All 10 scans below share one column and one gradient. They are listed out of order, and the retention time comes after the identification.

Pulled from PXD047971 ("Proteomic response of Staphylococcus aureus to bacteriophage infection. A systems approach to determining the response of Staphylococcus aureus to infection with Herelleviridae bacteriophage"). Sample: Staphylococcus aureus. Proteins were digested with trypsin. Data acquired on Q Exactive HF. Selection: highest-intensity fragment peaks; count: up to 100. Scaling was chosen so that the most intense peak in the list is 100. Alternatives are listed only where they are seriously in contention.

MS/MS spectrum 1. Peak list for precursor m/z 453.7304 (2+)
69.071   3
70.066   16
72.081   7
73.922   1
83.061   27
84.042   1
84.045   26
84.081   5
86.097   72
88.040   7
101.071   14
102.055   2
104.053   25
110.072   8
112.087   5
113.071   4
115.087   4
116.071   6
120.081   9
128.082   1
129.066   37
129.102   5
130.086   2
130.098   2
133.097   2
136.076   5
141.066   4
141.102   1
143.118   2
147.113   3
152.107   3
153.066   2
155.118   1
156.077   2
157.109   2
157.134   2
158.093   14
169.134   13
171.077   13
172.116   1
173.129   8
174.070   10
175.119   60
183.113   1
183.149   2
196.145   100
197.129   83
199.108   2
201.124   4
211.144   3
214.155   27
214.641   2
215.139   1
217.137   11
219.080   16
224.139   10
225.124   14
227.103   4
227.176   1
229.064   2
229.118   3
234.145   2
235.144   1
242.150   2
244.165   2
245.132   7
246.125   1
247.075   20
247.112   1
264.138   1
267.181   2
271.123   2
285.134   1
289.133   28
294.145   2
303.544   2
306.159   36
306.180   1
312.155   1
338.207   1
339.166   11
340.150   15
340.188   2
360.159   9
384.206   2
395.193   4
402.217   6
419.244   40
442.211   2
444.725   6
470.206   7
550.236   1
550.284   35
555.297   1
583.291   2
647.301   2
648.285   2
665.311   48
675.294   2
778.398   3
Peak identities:
86.097	imm L/I
175.119	y1
665.311	y5
419.244	y3
306.159	y2
550.284	y4
289.133	y2-NH3
214.155	a2
84.045	imm Q-NH3
104.053	imm M
247.075	int. DM
219.080	int. DM-CO
340.150	b3-NH3
101.071	a1
225.124	b2-NH3
158.093	y1-NH3
339.166	b3-H2O
217.137	int. MI-CO
224.139	b2-H2O
360.159	int. IDM
88.040	imm D
245.132	int. MI
470.206	b4-H2O
444.725	precursor-H2O++
402.217	y3-NH3
112.087	imm R-NH3
201.124	int. ID-CO
229.118	int. ID
778.398	y6
648.285	y5-NH3
242.150	b2
157.109	y1-H2O
583.291	b5-H2O
647.301	y5-H2O
ID: QIDMIMR [firm]
tR = 63.2 min

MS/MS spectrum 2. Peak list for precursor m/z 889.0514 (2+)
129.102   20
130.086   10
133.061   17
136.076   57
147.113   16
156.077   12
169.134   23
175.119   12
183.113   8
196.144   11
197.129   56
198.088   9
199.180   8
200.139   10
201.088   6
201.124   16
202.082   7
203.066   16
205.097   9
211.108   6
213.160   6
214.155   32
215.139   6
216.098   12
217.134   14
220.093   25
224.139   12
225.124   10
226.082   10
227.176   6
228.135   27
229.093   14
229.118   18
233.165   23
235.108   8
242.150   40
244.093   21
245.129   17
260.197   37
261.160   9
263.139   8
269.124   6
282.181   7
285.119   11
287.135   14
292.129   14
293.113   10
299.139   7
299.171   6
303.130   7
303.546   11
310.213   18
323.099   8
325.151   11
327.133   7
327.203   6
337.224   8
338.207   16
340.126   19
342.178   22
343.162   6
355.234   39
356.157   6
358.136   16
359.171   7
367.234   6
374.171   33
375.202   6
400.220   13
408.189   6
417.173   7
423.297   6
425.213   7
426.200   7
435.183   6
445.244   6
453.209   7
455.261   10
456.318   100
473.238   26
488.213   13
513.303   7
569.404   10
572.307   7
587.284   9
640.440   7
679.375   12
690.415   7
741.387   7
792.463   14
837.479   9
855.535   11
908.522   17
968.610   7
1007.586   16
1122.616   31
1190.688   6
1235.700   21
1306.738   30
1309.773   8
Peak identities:
456.318	y4
242.150	b2
355.234	b3
260.197	y2
214.155	a2
342.178	int. INN
129.102	y1-H2O
310.213	int. IPV
338.207	b3-NH3
147.113	y1
792.463	b7-NH3
287.135	int. SQA
400.220	int. ISQA
224.139	b2-H2O
679.375	b6-NH3
855.535	y8
130.086	y1-NH3
225.124	b2-NH3
455.261	int. LINN
569.404	y5
1309.773	y12
337.224	b3-H2O
968.610	y9
640.440	y6
282.181	int. AIP
269.124	int. SQA-H2O
423.297	int. IPVI
1190.688	b11-H2O
ID: QLLINNLISQAIPVIK [firm]
Probable co-eluting peptide: ENNIAIDVAFTSLLTR (2+, m/z 888.98): y1 175.119, b2 244.093, b3 358.136, y6 690.415, y7 837.479, y8 908.522, y9 1007.586, y10 1122.616, y11 1235.700, y12 1306.738
tR = 117.2 min

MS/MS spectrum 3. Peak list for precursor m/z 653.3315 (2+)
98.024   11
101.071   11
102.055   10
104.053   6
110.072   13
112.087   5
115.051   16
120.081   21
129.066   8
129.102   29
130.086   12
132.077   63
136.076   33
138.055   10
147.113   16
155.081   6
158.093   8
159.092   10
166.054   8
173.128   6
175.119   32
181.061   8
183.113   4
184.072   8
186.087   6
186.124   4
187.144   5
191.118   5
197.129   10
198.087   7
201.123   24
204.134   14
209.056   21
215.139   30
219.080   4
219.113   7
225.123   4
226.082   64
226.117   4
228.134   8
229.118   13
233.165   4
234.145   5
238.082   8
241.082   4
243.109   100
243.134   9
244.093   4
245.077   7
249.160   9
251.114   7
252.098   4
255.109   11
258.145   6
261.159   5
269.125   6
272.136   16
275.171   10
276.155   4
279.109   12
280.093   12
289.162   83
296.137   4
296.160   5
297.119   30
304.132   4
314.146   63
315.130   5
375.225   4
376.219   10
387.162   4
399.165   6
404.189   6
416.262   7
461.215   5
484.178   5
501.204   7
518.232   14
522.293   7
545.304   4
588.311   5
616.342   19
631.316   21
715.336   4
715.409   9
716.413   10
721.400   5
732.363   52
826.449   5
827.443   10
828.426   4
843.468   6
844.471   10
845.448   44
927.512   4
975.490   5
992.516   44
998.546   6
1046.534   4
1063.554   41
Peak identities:
243.109	b2
289.162	y2
226.082	b2-NH3
314.146	b3
732.363	y6
845.448	y7
992.516	y8
1063.554	y9
175.119	y1
215.139	int. LT
297.119	b3-NH3
631.316	y5
120.081	imm F
272.136	y2-NH3
518.232	y4
101.071	imm Q
827.443	y7-H2O
197.129	int. LT-H2O
228.134	int. LN
158.093	y1-NH3
501.204	y4-NH3
219.113	int. AF
404.189	y3
261.159	int. FL
461.215	b4
187.144	int. LT-CO
112.087	imm R-NH3
191.118	int. AF-CO
975.490	y8-NH3
233.165	int. FL-CO
296.137	b3-H2O
715.336	y6-NH3
828.426	y7-NH3
1046.534	y9-NH3
387.162	y3-NH3
ID: NQAFLTLNDNR [firm]
tR = 67.0 min

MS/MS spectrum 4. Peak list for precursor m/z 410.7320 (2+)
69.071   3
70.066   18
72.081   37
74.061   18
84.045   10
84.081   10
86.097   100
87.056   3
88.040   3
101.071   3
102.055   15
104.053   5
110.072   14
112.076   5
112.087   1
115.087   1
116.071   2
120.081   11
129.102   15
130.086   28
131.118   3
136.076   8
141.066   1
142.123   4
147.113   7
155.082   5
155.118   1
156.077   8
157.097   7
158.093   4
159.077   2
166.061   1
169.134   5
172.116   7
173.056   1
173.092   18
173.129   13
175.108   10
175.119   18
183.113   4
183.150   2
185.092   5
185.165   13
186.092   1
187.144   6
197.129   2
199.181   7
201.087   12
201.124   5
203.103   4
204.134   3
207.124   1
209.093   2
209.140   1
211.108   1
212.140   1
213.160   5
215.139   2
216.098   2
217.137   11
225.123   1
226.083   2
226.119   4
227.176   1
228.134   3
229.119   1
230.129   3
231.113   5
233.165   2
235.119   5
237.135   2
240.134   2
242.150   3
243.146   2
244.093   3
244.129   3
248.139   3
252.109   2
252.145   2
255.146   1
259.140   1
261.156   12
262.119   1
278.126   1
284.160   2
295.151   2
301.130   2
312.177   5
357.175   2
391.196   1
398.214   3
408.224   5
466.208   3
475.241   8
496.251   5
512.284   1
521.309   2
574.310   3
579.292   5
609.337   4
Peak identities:
86.097	imm L/I
72.081	imm V
130.086	y1-NH3
173.092	a2
129.102	y1-H2O
102.055	imm E
261.156	y2
201.087	b2
120.081	imm F
84.081	imm K-NH3
84.045	imm E-H2O
147.113	y1
408.224	y3
244.129	y2-NH3
87.056	imm N
521.309	y4
243.146	y2-H2O
391.196	y3-NH3
ID: AEVLFNK [firm]
tR = 53.2 min

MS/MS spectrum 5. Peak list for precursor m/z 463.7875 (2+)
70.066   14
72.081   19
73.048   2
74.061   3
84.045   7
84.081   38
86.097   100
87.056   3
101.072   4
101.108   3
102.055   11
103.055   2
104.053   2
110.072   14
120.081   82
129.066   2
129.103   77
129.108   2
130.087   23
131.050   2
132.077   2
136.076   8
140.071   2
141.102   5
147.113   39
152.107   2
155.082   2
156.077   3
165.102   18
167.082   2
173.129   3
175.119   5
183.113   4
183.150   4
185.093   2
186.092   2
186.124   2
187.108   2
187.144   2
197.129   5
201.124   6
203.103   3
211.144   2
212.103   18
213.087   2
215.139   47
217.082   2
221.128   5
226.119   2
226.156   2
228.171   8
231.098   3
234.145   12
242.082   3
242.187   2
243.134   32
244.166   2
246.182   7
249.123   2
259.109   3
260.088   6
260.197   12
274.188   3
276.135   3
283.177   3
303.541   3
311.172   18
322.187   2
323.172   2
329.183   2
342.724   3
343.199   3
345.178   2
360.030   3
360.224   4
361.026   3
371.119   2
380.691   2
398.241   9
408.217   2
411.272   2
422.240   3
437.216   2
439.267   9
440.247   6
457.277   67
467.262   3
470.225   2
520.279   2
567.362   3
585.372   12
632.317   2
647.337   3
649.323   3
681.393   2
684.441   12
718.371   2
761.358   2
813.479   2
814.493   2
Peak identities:
86.097	imm L/I
129.103	y1-H2O
457.277	y4
215.139	a2
147.113	y1
84.081	imm K-NH3
243.134	b2
130.087	y1-NH3
72.081	imm V
212.103	int. PN
311.172	int. PNV
70.066	imm P
684.441	y6
585.372	y5
102.055	imm E
439.267	y4-H2O
398.241	y7-H2O++
228.171	y2-H2O
246.182	y2
84.045	imm E-H2O
440.247	y4-NH3
360.224	y3
343.199	y3-NH3
101.108	imm K
87.056	imm N
342.724	y6++
681.393	b6
226.156	int. KP
813.479	y7
ID: LEVKPNVK [firm]
tR = 39.8 min

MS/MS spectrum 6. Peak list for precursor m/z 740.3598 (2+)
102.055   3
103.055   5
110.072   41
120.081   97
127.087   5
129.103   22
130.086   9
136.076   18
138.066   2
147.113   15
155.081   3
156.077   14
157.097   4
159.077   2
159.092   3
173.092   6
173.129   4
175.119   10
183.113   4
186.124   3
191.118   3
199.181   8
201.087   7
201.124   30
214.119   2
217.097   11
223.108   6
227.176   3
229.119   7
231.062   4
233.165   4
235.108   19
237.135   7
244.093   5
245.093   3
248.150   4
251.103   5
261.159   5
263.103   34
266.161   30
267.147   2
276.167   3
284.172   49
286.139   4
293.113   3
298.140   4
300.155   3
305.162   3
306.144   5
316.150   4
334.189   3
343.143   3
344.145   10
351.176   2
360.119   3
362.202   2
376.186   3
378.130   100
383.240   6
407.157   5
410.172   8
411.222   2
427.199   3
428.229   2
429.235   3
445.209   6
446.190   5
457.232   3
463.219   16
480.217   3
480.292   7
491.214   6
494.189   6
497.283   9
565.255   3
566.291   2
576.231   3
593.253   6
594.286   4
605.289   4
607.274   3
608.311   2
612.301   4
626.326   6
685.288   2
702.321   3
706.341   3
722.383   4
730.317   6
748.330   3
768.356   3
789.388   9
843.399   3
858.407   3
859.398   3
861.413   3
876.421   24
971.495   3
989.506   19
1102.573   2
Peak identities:
378.130	b3
120.081	imm F
284.172	y2
110.072	imm H
263.103	b2
266.161	y2-H2O
201.124	int. LS
876.421	y7
129.103	y1-H2O
989.506	y8
235.108	a2
136.076	imm Y
463.219	a4
147.113	y1
344.145	int. DDI
130.086	y1-NH3
789.388	y6
497.283	y4
199.181	int. IL-CO
229.119	int. DI
237.135	int. VH
383.240	y3
494.189	int. SYEN
626.326	y5
223.108	int. SY-CO
491.214	b4
251.103	int. SY
407.157	int. YEN
244.093	int. EN
173.129	int. LS-CO
231.062	int. DD
183.113	int. LS-H2O
457.232	int. DDIL
858.407	y7-H2O
429.235	int. DILS
293.113	int. YE
480.217	int. ENVH
971.495	y8-H2O
102.055	imm E
360.119	b3-H2O
245.093	b2-H2O
227.176	int. IL
186.124	int. NV-CO
859.398	y7-NH3
214.119	int. NV
608.311	y5-H2O
267.147	y2-NH3
351.176	int. NVH
ID: FDDILSYENVHK [firm]
tR = 69.3 min

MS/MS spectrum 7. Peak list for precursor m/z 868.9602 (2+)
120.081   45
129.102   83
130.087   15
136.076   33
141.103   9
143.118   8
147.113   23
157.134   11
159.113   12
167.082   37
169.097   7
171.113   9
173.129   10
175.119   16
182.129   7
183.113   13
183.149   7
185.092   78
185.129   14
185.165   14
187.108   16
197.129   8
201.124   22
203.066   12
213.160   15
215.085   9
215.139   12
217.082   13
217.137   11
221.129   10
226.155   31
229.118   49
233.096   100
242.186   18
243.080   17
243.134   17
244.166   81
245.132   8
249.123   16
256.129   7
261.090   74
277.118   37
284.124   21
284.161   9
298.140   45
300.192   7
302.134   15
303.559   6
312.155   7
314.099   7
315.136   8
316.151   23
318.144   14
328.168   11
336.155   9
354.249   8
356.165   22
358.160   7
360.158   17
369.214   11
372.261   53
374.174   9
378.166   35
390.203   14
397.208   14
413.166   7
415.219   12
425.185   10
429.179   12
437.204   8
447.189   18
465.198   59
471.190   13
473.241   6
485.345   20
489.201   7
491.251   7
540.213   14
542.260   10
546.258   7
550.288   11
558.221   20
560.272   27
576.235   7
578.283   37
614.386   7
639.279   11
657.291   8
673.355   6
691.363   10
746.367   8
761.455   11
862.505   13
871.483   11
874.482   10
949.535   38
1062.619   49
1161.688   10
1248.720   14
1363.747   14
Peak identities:
233.096	a2
129.102	y1-H2O
244.166	y2
261.090	b2
465.198	int. STFE
372.261	y3
1062.619	y9
298.140	int. LDS-H2O
120.081	imm F
949.535	y8
378.166	int. TFE
226.155	y2-H2O
147.113	y1
316.151	int. LDS
356.165	b3-H2O
284.124	int. DSV-H2O
485.345	y4
558.221	b5-H2O
447.189	int. MLDS
360.158	int. MLD
243.080	b2-H2O
302.134	int. DSV
130.087	y1-NH3
1363.747	y12
390.203	int. FEI
318.144	int. STF-H2O
1248.720	y11
471.190	b4-H2O
862.505	y7
415.219	int. LDSV
761.455	y6
1161.688	y10
374.174	b3
336.155	int. STF
354.249	y3-H2O
657.291	b6-H2O
614.386	y5
491.251	int. TFEI
576.235	b5
489.201	b4
300.192	int. SVL
ID: EMLDSVLSTFEIKPK [firm]
tR = 100.6 min

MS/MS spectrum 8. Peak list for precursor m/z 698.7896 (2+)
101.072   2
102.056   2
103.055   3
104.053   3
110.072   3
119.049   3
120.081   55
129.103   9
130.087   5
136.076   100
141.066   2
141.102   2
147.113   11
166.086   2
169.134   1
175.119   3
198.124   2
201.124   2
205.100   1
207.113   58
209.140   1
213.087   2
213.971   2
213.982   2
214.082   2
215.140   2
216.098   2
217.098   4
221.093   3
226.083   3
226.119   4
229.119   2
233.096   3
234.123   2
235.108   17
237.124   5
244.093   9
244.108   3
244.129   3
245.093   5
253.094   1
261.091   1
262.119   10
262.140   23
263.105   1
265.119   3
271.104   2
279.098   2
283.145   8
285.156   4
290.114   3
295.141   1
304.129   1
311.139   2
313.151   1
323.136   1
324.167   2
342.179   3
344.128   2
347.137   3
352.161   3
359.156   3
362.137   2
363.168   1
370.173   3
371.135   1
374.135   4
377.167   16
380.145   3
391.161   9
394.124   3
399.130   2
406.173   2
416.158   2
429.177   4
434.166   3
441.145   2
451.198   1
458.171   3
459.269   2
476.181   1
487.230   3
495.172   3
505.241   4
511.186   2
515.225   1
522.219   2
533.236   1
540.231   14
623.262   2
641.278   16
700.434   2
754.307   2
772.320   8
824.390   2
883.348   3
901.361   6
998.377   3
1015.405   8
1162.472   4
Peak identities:
136.076	imm Y
207.113	a2
120.081	imm F
262.140	y2
235.108	b2
377.167	y3
641.278	y5
540.231	y4
147.113	y1
262.119	int. FN
244.093	int. NE
129.103	y1-H2O
391.161	int. FNE
772.320	y6
1015.405	y8
283.145	int. YF-CO
901.361	y7
130.087	y1-NH3
237.124	int. TY-CO
1162.472	y9
217.098	b2-H2O
233.096	int. MT
265.119	int. TY
394.124	int. YDD
380.145	int. TYD
226.083	int. NE-H2O
883.348	y7-H2O
495.172	int. TYDD
244.129	y2-H2O
998.377	y8-NH3
359.156	y3-H2O
104.053	imm M
216.098	int. NE-CO
234.123	int. FN-CO
102.056	imm E
311.139	int. YF
344.128	int. EMT-H2O
511.186	int. MTYD
362.137	int. EMT
623.262	y5-H2O
522.219	y4-H2O
754.307	y6-H2O
279.098	int. YD
476.181	int. NEMT
261.091	int. EM
205.100	int. MT-CO
ID: AYFNEMTYDDK [firm]
tR = 64.3 min

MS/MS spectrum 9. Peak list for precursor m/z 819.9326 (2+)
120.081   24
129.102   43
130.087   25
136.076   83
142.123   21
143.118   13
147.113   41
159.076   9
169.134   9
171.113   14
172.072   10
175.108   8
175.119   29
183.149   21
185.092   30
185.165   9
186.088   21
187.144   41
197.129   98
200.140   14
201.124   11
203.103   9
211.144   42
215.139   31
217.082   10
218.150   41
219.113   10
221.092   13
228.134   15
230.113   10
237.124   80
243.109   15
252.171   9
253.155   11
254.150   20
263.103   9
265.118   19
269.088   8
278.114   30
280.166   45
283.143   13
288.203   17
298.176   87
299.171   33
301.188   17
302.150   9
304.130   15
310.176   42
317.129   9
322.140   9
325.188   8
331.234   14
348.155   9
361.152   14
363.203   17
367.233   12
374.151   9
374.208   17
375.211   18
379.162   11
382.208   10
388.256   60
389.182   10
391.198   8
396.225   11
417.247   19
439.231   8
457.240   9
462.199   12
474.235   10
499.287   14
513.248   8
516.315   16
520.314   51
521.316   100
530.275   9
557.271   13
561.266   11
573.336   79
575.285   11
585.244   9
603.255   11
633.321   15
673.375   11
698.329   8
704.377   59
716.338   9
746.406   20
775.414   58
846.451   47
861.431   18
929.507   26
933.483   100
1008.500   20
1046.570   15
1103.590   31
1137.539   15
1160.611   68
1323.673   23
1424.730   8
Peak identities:
933.483	y10
197.129	b2-H2O
298.176	b3-H2O
136.076	imm Y
237.124	int. TY-CO
573.336	y6
1160.611	y13
388.256	y4
704.377	y7
775.414	y8
846.451	y9
129.102	y1-H2O
218.150	y2
187.144	a2
147.113	y1
299.171	int. QGI
1103.590	y12
215.139	b2
278.114	int. YGG
185.092	int. TT-H2O
130.087	y1-NH3
1323.673	y14
186.088	int. GQ
265.118	int. TY
516.315	y5
304.130	int. TYG-H2O
243.109	int. GQG
1046.570	y11
228.134	int. GGL
171.113	int. GL
200.140	y2-H2O
499.287	y5-NH3
331.234	y3
361.152	int. SAAM
221.092	int. YG
143.118	int. GL-CO
379.162	int. TYGG
201.124	y2-NH3
575.285	b6-H2O
230.113	int. SAA
322.140	int. TYG
203.103	int. TT
159.076	int. SA
374.151	int. MGQG
317.129	int. MGQ
1424.730	y15
391.198	int. YGGL
175.108	int. TT-CO
ID: ITTYGGLSAAMGQGIAK [firm]
tR = 77.0 min

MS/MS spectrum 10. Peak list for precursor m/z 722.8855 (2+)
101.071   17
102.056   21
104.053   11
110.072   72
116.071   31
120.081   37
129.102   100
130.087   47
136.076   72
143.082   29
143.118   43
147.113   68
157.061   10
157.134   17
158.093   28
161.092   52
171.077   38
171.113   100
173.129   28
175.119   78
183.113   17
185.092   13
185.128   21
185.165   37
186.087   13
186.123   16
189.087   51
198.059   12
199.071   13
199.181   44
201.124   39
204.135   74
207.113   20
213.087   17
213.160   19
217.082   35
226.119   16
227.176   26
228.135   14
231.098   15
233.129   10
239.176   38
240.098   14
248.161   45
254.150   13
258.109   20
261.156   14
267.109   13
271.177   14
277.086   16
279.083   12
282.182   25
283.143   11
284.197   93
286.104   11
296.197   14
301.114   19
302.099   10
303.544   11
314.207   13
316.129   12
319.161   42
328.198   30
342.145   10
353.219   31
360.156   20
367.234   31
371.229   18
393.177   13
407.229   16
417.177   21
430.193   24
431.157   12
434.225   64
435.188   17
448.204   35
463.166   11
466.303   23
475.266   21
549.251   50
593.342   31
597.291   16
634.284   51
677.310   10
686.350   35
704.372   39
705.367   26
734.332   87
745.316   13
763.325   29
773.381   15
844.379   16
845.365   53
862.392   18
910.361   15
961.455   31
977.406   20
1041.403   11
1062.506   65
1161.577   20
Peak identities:
171.113	b2
129.102	y1-H2O
284.197	b3
734.332	y7
147.113	y1
1062.506	y10
434.225	y4
845.365	y8-NH3
549.251	y5
130.087	y1-NH3
248.161	y2
143.118	a2
961.455	y9
466.303	b5-H2O
102.056	imm E
1161.577	y11
301.114	int. GQD
862.392	y8
101.071	imm Q
844.379	y8-H2O
296.197	int. IVT-H2O
314.207	int. IVT
302.099	int. DGE
677.310	y6
ID: VAIVTVQGQDGETK [firm]
Probable co-eluting peptide: TSSEMM[+15.9949]EWEDGK (2+, m/z 723.28): b2 189.087, y2 204.135, y3 319.161, y4 448.204, y5 634.284, y6 763.325, y7 910.361, y8 1041.403
tR = 54.7 min